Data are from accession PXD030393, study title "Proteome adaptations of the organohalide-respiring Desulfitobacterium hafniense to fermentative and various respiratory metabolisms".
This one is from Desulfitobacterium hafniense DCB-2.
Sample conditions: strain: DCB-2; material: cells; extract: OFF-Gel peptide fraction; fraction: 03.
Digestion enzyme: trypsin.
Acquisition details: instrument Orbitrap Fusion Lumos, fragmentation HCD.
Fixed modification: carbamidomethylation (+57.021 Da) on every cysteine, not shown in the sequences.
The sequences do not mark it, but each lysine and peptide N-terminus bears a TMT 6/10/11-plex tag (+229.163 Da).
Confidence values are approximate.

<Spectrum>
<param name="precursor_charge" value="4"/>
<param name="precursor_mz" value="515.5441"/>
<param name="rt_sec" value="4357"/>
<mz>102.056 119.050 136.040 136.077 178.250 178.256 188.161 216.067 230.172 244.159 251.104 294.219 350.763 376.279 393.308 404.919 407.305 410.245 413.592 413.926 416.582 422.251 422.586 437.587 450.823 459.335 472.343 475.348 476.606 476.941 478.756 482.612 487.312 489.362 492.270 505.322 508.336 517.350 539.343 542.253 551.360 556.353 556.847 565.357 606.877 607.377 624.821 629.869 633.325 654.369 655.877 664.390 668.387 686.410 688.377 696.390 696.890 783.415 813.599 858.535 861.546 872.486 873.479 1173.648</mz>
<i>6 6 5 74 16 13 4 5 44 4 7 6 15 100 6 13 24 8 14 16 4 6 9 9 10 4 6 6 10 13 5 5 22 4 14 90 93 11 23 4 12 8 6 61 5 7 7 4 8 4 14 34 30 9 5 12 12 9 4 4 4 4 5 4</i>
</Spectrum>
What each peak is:
102.056	imm. E
136.077	imm. Y
230.172	intact tag
244.159	y2-H2O++
294.219	b1++
350.763	b2++
376.279	y1
407.305	b3++
450.823	b4++
487.312	y2-H2O
505.322	y2
508.336	b5++
556.353	b6-H2O++
556.847	b6-NH3++
565.357	b6++
629.869	b7-H2O++
668.387	y3
696.390	b8++
696.890	b8++ isotope
783.415	y4
813.599	b3
ID: KLISDNM[Oxidation]DYEK (99%)
Modifications: oxidation on M7; Molecular formula: C82[13C]12H154N17[15N]3O28S; Calculated monoisotopic mass: 2058.1276 Da; Cleavages seen: 10 of 10; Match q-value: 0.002; Protein match: ATP synthase subunit a (atpB, B8FZ40); Residues: 61-71; Residues the ladder does not order: none